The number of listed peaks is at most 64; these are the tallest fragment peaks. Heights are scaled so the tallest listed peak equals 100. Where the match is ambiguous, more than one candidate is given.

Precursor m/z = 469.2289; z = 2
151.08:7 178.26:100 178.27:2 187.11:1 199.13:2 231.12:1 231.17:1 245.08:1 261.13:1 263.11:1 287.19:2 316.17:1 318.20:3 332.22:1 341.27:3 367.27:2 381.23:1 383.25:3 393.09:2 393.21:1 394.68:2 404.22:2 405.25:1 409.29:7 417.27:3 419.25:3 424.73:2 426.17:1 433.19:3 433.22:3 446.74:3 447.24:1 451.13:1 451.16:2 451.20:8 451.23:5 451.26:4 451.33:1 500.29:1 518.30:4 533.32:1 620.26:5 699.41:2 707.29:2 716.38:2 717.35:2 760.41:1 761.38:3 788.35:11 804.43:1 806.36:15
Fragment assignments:
mz,ion
231.17,y2 +VI
318.20,y3 +S
245.08,b2 +DE
620.26,b5 +VEF
707.29,b6 +S
806.36,b7 +V
788.35,b7-18
Hits:
1. DEVEFSVI [0.55]
2. EDEFVSVL [0.40]
Another sequence also explains some of the peaks.

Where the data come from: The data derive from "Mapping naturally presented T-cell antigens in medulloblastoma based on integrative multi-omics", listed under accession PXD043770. The biological material was derived from Homo sapiens. Sample conditions: material: brain tumor tissue; clinical group: medulloblastoma; extract: HLA class I immunoprecipitation (W6/32). Take into account that no protease digestion was applied to these peptides. Fragmentation by CID; spectra measured on Orbitrap Fusion Lumos.